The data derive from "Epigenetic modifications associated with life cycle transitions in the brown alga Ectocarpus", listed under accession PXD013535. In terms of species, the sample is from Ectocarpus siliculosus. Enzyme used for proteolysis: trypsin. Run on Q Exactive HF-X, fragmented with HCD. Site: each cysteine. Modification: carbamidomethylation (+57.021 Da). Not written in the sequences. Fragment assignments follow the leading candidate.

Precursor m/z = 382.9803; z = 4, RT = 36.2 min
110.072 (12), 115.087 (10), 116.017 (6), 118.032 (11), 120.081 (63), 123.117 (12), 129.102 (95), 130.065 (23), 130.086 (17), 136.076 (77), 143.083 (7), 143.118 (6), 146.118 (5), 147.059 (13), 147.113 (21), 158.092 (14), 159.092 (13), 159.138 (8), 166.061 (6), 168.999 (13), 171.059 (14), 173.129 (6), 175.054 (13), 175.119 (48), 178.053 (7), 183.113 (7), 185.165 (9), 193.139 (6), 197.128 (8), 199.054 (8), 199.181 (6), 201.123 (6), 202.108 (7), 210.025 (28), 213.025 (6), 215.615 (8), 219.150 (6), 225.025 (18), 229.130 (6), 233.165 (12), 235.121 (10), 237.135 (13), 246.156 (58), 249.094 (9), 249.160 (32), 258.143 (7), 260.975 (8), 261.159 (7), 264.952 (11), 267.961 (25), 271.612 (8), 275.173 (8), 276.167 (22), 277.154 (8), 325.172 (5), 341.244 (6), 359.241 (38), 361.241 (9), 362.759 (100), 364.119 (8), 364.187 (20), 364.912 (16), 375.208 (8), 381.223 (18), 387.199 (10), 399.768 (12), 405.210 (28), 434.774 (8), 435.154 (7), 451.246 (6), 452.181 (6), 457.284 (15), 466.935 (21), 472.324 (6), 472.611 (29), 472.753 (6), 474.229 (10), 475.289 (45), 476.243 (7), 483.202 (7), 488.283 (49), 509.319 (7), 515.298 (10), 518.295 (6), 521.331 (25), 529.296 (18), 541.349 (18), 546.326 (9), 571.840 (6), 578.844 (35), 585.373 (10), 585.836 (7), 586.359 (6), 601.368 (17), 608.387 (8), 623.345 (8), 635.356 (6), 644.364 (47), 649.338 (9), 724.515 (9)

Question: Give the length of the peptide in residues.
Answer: A total of 13 residues.

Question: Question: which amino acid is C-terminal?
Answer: Arginine, i.e. R.

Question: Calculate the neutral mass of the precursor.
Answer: In daltons, 1527.892, from (m/z − 1.00728) × 4.

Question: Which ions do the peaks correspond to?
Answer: 246.156 (y2), 175.119 (y1), 644.364 (y11 2+), 359.241 (y3), 578.844 (y10 2+), 472.611 (y12 3+), 521.331 (y9 2+), 529.296 (b9 2+), 457.284 (y8 2+), 158.092 (y1-NH3), 399.768 (y7 2+), 585.836 (b10 2+), 229.130 (y2-NH3), 635.356 (y11-H2O 2+), 472.324 (y4)

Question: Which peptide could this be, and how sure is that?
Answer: IKMDKDRVALLAR, 99%

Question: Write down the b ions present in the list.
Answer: b9 and b10.

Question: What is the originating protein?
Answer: 50S ribosomal protein L24, chloroplastic (Esi_0091_0005, D7G8N0), residues 134 to 146.